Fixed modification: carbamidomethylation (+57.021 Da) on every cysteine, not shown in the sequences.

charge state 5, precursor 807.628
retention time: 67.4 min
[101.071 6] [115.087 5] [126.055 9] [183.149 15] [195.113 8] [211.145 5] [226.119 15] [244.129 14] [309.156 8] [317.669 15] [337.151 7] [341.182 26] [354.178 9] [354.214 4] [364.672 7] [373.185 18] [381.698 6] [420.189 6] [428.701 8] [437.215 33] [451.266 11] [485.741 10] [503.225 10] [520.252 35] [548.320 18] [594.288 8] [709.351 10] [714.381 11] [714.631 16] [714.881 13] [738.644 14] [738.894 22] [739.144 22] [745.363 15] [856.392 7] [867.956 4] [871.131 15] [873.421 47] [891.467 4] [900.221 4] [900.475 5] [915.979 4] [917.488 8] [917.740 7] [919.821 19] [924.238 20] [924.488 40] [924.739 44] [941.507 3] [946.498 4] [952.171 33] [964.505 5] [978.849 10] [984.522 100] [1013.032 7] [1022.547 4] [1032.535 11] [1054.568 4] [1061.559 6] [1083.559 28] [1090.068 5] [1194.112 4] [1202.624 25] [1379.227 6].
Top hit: PPPGGNPQQPLPPPAGKPQGPPPPPQGGRPHRPPQGQPPQ
Match probability: 0.90
Competing matches: none found
Modifications: none; Molecular formula: C181H277N57O49; Monoisotopic mass: 4033.0936 Da; Intensity explained: 58%; Order taken from the database: P3-N6, P7-Q8, P10-L11, P14-K17, P18-Q19, P24-Q37, P39-Q40
Interpreted peaks:
  101.071 Q immonium
  183.149 internal PL-28
  195.113 b2
  211.145 internal PL
  226.119 y2-18
  244.129 y2
  309.156 internal PPGG
  341.182 y3
  354.178 internal PQQ
  354.214 internal KPQ
  437.215 internal PPQGG
  451.266 internal PPAGK
  503.225 b6-17
  520.252 b6
  548.320 internal PPPAGK
  745.363 b8
  856.392 b9-17
  873.421 b9
  915.979 y17^2
  919.821 y27^3
  952.171 y28^3
  964.505 y18^2
  984.522 y29^3
  1013.032 y19^2
  1054.568 y31^3
  1061.559 y20^2
  1083.559 b11
  1090.068 y21^2
  1194.112 y23-17^2
  1202.624 y23^2
  1379.227 y27^2

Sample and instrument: Organism: Homo sapiens. Conditions of this sample: material: stimulated saliva; extract: LysC and trypsin digest; method: nano-LC C18 reversed phase, Q Exactive HF, top12 DDA HCD. Which fragmentation method? HCD.